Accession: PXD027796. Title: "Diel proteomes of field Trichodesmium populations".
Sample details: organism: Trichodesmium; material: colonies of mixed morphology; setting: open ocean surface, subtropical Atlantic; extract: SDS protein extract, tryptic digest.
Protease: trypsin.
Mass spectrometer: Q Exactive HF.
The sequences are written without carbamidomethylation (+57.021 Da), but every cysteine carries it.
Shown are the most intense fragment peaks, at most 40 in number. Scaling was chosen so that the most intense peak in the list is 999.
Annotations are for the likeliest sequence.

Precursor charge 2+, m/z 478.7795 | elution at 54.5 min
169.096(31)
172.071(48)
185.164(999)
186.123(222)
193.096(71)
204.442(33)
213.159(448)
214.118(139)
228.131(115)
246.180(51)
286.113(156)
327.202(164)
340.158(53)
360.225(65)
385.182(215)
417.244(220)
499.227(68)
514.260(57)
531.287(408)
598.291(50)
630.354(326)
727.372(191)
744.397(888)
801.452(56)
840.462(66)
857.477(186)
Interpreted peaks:
y2 +VK 246.18
y3 +N 360.23
y4 +G 417.24
y5 +N 531.29
y6 +V 630.35
y7 +N 744.40
y8 +L 857.48
b2 +VL 213.16
b3 +N 327.20
y5-NH3 514.26
y7-NH3 727.37
y8-NH3 840.46
a2 185.16
internal NG 172.07
internal NV-CO 186.12
internal NV 214.12
internal LN 228.13
internal NGN 286.11
internal NVNG 385.18
Candidates, best first: {"VLNVNGNVK": "99%"}
Formula: C41H73N13O13
Calculated monoisotopic mass: 955.5451 Da
Share of listed intensity explained: 93%
Backbone bonds with an ion: 7 of 8
Neutral mass: 955.544 Da